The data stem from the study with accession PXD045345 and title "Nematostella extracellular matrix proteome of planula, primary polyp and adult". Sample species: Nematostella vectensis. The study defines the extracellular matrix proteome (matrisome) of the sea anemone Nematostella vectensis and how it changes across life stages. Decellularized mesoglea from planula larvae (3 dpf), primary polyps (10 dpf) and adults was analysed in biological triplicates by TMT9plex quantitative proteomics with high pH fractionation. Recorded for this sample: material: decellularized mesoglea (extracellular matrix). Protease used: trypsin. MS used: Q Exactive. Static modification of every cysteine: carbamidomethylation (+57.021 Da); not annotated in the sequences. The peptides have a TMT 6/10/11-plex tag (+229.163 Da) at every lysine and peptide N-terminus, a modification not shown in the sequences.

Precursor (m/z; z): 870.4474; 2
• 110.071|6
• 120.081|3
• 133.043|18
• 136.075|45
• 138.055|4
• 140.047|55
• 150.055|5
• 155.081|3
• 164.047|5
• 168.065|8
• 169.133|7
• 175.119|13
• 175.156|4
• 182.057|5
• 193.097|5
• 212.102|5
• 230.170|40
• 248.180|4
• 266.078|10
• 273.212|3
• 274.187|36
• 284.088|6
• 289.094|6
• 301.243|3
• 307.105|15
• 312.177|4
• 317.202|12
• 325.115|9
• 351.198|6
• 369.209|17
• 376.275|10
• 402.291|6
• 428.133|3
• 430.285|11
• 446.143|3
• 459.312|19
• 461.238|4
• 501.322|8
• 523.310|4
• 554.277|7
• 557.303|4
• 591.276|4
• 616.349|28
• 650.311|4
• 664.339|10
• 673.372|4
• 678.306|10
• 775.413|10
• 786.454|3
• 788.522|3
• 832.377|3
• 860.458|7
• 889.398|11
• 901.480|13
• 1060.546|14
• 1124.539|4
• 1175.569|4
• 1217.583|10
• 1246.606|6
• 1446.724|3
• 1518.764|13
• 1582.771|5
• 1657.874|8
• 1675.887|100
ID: SIADGLDNSDM[+15.9949]K 99%
Molecular formula: C66[13C]8H124N16[15N]2O27S
Calculated mass: 1738.8813 Da
Matched intensity: 29%
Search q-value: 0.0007
Protein: Fibrinogen C-terminal domain-containing protein (NEMVEDRAFT_v1g248548, A7T1U4)
Marked peaks:
230.170  tag ion
317.202  b1+
376.275  y1+
402.291  a2+
430.285  b2+
459.312  y2-CH4SO+
501.322  b3+
523.310  y2+
616.349  b4+
673.372  b5+
775.413  y5-CH4SO+
786.454  b6+
901.480  b7+
1060.546  y8-CH4SO+
1124.539  y8+
1175.569  y9-CH4SO+
1217.583  b10+
1246.606  y10-CH4SO+